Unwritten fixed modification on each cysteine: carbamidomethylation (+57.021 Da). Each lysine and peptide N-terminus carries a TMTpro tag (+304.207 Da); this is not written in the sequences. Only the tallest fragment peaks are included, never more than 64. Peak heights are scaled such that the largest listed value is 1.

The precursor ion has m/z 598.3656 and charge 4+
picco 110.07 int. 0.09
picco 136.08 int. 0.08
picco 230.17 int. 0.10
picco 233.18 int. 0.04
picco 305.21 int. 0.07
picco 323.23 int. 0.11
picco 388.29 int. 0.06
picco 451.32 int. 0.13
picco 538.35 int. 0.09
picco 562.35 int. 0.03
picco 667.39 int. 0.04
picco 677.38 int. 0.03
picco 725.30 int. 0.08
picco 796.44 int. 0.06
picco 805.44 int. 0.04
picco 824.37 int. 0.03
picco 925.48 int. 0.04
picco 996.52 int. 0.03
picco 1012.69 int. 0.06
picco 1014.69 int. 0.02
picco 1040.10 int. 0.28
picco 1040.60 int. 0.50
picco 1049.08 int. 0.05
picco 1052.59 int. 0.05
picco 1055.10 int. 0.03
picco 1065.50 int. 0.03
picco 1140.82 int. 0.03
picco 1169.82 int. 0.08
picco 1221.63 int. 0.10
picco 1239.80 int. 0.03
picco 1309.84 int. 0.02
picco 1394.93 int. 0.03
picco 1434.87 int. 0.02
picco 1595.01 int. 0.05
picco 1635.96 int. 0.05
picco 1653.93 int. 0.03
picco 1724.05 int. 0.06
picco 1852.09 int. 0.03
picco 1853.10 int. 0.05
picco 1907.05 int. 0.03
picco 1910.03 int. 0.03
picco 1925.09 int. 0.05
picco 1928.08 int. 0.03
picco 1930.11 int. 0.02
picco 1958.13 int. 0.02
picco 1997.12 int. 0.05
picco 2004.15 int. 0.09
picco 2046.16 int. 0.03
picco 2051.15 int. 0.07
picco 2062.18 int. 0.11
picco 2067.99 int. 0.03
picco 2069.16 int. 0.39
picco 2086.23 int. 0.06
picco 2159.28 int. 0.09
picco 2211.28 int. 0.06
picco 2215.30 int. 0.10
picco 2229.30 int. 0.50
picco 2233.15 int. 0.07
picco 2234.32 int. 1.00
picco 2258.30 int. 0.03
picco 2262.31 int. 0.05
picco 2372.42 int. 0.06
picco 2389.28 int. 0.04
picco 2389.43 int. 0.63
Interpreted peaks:
cleaved tag: 305.21
y1: 451.32
y2: 538.35
y3: 667.39
y4: 796.44
y5: 925.48
y6: 996.52
b2: 1169.82
y8: 1221.63
b4: 1394.93
b6: 1595.01
y9: 1653.93
b7: 1724.05
b8: 1853.10
Suggested sequence: KKPQAEEESK [strong]
PTMs: only the fixed ones | Explained intensity: 13% | Bond coverage: 8 of 9 | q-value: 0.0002 | Residues whose order the peaks leave open: P3-Q4

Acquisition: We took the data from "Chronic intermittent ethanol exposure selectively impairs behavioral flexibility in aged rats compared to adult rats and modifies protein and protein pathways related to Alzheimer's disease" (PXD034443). Material from Rattus norvegicus was analysed. Experimental condition: material: hippocampus; time: young adult (8 weeks old at start); tmt mix: ethanol gavage and water gavage rats; fraction: 10. Protein cleavage by trypsin. The instrument was Q Exactive HF.